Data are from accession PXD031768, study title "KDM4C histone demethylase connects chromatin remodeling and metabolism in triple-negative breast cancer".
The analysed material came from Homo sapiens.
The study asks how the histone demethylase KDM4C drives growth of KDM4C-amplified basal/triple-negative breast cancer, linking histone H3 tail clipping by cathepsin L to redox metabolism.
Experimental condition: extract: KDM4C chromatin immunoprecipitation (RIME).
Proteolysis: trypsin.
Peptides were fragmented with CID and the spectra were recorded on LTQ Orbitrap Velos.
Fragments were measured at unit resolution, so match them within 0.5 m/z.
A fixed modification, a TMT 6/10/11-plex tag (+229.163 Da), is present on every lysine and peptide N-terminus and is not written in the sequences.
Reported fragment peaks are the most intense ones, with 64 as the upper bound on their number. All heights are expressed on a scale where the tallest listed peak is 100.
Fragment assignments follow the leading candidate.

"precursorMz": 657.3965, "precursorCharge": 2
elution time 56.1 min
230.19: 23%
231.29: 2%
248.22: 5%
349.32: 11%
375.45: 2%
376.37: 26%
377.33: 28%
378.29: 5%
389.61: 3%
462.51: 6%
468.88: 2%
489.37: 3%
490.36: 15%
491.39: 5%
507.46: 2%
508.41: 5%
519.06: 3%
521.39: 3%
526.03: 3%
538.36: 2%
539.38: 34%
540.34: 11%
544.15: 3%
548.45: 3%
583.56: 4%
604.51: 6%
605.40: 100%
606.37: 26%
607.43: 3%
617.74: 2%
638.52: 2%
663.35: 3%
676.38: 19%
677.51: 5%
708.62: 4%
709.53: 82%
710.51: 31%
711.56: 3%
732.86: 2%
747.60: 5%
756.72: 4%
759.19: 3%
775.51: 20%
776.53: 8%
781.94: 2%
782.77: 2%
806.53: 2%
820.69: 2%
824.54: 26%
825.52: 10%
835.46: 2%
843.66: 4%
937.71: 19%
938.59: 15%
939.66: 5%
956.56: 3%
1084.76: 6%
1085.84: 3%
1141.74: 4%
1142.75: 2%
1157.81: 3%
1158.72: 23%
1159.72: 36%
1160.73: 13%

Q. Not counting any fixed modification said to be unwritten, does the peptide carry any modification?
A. No, nothing to report.

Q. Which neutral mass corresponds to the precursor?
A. 1312.778 Da, which is the difference m/z − 1.00728 multiplied by 2.

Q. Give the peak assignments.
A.
* 376.37 = y1
* 539.38 = y2
* 638.52 = y3
* 709.53 = y4
* 824.54 = y5
* 937.71 = y6
* 377.33 = b1
* 490.36 = b2
* 605.40 = b3
* 676.38 = b4
* 775.51 = b5
* 938.59 = b6
* 521.39 = y2-H2O
* 806.53 = y5-H2O
* 349.32 = a1
* 462.51 = a2
* 747.60 = a5
* 378.29 = b1 13C
* 491.39 = b2 13C
* 540.34 = y2 13C
* 606.37 = b3 13C
* 677.51 = b4 13C
* 710.51 = y4 13C
* 776.53 = b5 13C
* 825.52 = y5 13C
* 939.66 = b6 13C

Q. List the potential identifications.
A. FIDAVYK
Posterior probability: 99%

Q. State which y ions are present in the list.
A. y1, y2, y3, y4, y5 and y6.